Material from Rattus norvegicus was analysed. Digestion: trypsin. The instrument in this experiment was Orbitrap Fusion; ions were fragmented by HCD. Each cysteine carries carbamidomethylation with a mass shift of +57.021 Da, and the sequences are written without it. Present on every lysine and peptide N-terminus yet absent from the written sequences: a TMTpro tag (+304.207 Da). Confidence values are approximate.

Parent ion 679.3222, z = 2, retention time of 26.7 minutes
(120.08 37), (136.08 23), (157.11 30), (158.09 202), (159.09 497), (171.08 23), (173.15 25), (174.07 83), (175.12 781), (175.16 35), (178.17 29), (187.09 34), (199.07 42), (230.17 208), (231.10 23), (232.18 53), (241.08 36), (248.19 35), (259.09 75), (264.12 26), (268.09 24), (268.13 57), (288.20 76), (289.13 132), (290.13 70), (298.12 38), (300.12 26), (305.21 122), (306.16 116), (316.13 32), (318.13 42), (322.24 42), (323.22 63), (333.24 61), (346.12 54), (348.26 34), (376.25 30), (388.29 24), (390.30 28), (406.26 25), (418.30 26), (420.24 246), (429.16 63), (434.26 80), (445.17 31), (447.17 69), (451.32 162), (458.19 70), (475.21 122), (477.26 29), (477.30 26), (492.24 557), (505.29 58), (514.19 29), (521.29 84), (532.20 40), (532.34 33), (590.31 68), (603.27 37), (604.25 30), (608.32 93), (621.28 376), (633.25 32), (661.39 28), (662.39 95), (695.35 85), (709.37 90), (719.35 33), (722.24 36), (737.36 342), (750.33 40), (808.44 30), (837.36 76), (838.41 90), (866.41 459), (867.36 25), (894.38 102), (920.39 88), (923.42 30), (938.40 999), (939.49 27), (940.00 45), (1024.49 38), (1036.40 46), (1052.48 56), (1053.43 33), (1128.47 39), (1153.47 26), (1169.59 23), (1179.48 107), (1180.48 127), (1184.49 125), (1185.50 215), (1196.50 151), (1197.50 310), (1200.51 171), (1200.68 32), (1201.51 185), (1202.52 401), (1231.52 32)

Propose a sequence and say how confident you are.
{"DTSEEWMR": "99%"}

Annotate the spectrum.
175.12 y1, 306.16 y2, 492.24 y3, 621.28 y4, 750.33 y5, 837.36 y6, 938.40 y7, 420.24 b1, 521.29 b2, 608.32 b3, 737.36 b4, 866.41 b5, 1052.48 b6, 157.11 y1-H2O, 158.09 y1-NH3, 289.13 y2-NH3, 475.21 y3-NH3, 603.27 y4-H2O, 604.25 y4-NH3, 920.39 y7-H2O, 590.31 b3-H2O, 719.35 b4-H2O, 709.37 a4, 838.41 a5, 1024.49 a6, 231.10 EE-CO internal, 241.08 EE-H2O internal, 259.09 EE internal, 290.13 WM-CO internal, 298.12 EW-H2O internal, 316.13 EW internal, 318.13 WM internal, 346.12 SEE internal, 429.16 EWM-H2O internal, 445.17 EEW internal, 447.17 EWM internal, 532.20 SEEW internal, 159.09 imm. W, 305.21 whole tag

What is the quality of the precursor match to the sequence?
The error is -0.4 ppm relative to the theoretical m/z of 679.3225.

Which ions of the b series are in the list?
b1, b2, b3, b4, b5 and b6.

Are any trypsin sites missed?
Zero.